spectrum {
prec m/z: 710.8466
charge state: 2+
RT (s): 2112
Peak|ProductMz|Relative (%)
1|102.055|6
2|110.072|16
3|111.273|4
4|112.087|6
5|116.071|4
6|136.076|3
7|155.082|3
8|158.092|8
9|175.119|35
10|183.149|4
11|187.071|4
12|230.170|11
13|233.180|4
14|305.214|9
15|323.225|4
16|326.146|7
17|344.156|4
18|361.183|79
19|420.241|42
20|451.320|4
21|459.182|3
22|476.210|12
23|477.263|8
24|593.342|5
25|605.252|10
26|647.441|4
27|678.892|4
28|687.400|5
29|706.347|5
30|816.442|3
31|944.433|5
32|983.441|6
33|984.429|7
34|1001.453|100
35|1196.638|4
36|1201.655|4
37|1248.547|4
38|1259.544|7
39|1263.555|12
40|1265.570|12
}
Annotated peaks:
y9	1001.453
y3	361.183
b1	420.241
y1	175.119
y4	476.210
y5	605.252
tag ion	305.214
b2	477.263
y1-NH3	158.092
y9-NH3	984.429
imm R-NH3	112.087
y9-H2O	983.441
imm E	102.055
b4	687.400
y8	944.433
int. GE	187.071
y3-NH3	344.156
int. GP	155.082
b5	816.442
y4-NH3	459.182
Candidates, best first: {"[+304.2071]-N[+0.9840]GPLEEDGER": "99%"}
PTMs: a TMTpro tag on the N-terminus and deamidation on N1
Calculated monoisotopic mass: 1419.6802 Da
Precursor mass error: -1.1 ppm
Intensity explained: 74%
Bonds covered: 7 of 9
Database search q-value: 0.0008

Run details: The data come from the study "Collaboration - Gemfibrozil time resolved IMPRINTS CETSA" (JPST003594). The sample originates from Homo sapiens. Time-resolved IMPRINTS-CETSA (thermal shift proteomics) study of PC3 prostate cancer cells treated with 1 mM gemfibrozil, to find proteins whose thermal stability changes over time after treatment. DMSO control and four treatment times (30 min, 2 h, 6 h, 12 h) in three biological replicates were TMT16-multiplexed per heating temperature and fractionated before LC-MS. Recorded for this sample: strain: PC3; fraction: 12. Digested with trypsin. Tandem mass spectra were obtained on Q Exactive by means of HCD fragmentation.